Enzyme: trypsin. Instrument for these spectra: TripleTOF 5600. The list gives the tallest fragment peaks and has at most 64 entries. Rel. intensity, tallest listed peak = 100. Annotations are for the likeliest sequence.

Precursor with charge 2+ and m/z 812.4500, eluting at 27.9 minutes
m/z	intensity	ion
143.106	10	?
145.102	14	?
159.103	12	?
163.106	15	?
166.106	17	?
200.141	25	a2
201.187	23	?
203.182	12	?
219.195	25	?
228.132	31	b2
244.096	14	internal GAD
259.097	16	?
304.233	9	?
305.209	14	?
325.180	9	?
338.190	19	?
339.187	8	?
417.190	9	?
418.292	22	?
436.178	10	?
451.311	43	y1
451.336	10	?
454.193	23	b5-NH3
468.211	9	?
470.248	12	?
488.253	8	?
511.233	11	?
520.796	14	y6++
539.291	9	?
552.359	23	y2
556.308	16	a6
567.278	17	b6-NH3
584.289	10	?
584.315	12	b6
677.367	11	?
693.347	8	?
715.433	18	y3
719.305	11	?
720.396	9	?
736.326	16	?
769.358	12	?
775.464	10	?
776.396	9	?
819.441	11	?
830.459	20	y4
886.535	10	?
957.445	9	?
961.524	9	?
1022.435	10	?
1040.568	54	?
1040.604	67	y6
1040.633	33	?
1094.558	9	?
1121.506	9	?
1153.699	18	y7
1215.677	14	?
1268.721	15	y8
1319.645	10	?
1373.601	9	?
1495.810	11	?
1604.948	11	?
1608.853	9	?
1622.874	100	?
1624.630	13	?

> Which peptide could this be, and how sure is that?
NLGADLPIDYTK[iTRAQ8plex]
Match probability: 99%
Could also be: -